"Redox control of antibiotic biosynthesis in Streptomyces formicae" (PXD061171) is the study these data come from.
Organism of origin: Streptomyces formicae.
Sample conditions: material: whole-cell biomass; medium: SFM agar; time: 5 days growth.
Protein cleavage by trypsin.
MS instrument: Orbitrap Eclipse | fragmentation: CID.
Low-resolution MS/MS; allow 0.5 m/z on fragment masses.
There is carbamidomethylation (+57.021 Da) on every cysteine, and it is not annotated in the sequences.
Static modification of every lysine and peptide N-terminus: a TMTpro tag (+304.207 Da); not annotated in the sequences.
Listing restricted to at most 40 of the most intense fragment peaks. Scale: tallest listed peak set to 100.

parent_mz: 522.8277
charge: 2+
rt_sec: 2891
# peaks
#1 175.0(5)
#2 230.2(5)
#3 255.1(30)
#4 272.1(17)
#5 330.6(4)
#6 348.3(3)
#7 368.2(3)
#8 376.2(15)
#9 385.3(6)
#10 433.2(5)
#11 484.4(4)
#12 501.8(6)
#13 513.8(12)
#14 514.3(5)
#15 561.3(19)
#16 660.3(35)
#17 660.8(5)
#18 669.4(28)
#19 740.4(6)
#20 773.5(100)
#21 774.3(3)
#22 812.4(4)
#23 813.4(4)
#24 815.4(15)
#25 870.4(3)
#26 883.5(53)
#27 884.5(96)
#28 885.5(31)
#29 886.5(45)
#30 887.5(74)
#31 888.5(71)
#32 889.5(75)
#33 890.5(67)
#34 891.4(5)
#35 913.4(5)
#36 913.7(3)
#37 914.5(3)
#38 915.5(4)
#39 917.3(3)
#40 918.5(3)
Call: AGQVIPR
Estimated probability: 65%
Alternatives: AGQVLPR 30%
What each peak is for the first candidate:
mz,ion
175.0,y1
272.1,y2
385.3,y3
484.4,y4
669.4,y6
376.2,b1
433.2,b2
561.3,b3
660.3,b4
773.5,b5
870.4,b6
255.1,y2-17
368.2,y3-17
348.3,a1
513.8,prec-18^2
774.3,b5+i